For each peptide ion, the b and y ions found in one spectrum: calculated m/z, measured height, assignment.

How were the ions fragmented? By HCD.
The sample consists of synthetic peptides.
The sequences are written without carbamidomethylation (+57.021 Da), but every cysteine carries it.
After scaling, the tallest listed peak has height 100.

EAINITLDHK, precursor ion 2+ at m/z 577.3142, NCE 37
147.1128 11 y1
201.0870 77 b2
284.1717 100 y2
307.1689 1 y5 2+
314.1711 10 b3
399.1987 32 y3
420.7323 3 y7 2+
428.2140 9 b4
477.2744 3 y8 2+
512.2827 23 y4
541.2980 2 b5
613.3304 79 y5
726.4145 35 y6
840.4574 57 y7
953.5414 12 y8
1024.5786 2 y9

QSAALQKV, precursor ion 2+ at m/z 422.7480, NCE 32
118.0863 26 y1
216.0979 30 b2
244.1656 2 y4 2+
246.1812 100 y2
279.6841 4 y5 2+
287.1350 8 b3
315.2027 10 y6 2+
358.1721 10 b4
364.2085 5 b7 2+
374.2398 27 y3
471.2562 10 b5
487.3239 42 y4
558.3610 84 y5
629.3981 26 y6
716.4301 43 y7
727.4097 2 b7

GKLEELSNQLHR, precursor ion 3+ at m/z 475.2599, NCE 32
156.5926 10 y2 2+
175.1190 66 y1
186.1237 85 b2
213.1346 6 y3 2+
277.1639 4 y4 2+
299.2078 26 b3
312.1779 100 y2
334.1854 12 y5 2+
377.7014 19 y6 2+
379.2082 4 b7 2+
425.2619 96 y3
428.2504 14 b4
434.2434 21 y7 2+
436.2296 5 b8 2+
498.7647 20 y8 2+
500.2589 6 b9 2+
553.3205 47 y4
557.2930 37 b5
563.2860 36 y9 2+
619.8280 40 y10 2+
667.3634 58 y5
670.3770 23 b6
683.8755 2 y11 2+
754.3954 95 y6
757.4091 14 b7
867.4796 34 y7
871.4520 8 b8
996.5221 34 y8
999.5106 5 b9
1112.5946 1 b10
1125.5647 6 y9

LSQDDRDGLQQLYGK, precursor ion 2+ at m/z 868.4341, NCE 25
147.1128 15 y1
204.1343 68 y2
367.1976 100 y3
444.2089 14 b4
480.2816 33 y4
559.2358 20 b5
589.3198 24 y10 2+
608.3402 21 y5
628.7969 94 b11 2+
646.8333 63 y11 2+
685.3389 44 b12 2+
715.3369 13 b6
736.3988 14 y6
766.8706 13 b13 2+
768.3761 28 y13 2+
811.8921 30 y14 2+
830.3639 60 b7
887.3854 10 b8
906.5043 50 y8
1000.4694 28 b9
1128.5280 39 b10
1177.6324 27 y10
1256.5865 40 b11
1292.6593 10 y11
1369.6707 80 b12
1532.7340 62 b13
1589.7554 22 b14

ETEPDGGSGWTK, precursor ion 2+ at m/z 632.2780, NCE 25
147.1128 4 y1
231.0975 7 b2
248.1605 9 y2
360.1401 7 b3
452.7116 79 y9 2+
517.2329 6 y10 2+
567.7567 1 y11 2+
692.3362 1 y7
807.3632 6 y8
904.4159 100 y9
1033.4585 11 y10

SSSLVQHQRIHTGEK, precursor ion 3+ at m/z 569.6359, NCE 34
147.1128 10 y1
175.0713 25 b2
262.1034 7 b3
276.1554 2 y2
333.1768 11 y3
375.1874 5 b4
420.7379 3 y7 2+
434.2245 19 y4
474.2558 2 b5
484.7672 9 y8 2+
512.2701 6 b9 2+
553.2967 30 y9 2+
571.2834 8 y5
617.3260 43 y10 2+
637.3416 2 b11 2+
666.8602 84 y11 2+
684.3675 3 y6
716.3762 2 b13 2+
723.4022 44 y12 2+
766.9182 100 y13 2+
780.8975 6 b14 2+
810.4343 19 y14 2+
840.4686 5 y7
968.5272 7 y8
1105.5861 7 y9
1233.6447 3 y10

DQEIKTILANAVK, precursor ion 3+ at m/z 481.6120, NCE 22
147.1128 4 y1
244.0928 37 b2
246.1812 2 y2
251.6528 4 y5 2+
308.1949 26 y6 2+
317.2183 3 y3
358.1847 5 b6 2+
364.7369 4 y7 2+
373.1354 14 b3
414.7267 10 b7 2+
431.2613 15 y4
471.2687 5 b8 2+
479.3082 12 y9 2+
486.2195 9 b4
502.2984 68 y5
535.8502 24 y10 2+
563.8088 1 b10 2+
599.3273 3 b11 2+
600.3715 96 y11 2+
614.3144 4 b5
615.3824 100 y6
715.3621 31 b6
728.4665 6 y7
828.4462 22 b7
941.5302 3 b8

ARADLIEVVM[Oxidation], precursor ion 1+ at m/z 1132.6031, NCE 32
228.1455 12 b2
414.2096 100 b4
527.2936 27 b5
640.3777 21 b6
769.4203 76 b7
868.4887 54 b8
967.5571 84 b9

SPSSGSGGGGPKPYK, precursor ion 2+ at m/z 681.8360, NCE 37
147.1128 28 y1
185.0921 86 b2
272.1241 27 b3
310.1761 24 y2
359.1561 6 b4
407.2289 100 y3
416.1776 10 b5
474.2509 4 y10 2+
502.7616 7 y11 2+
546.2776 13 y12 2+
589.7936 13 y13 2+
632.3766 13 y5
638.3200 38 y14 2+
689.3981 15 y6
731.2955 6 b10
746.4196 14 y7
803.4410 21 y8
860.4625 58 y9
947.4945 38 y10
956.4432 7 b12
1004.5160 71 y11
1091.5480 67 y12
1178.5801 90 y13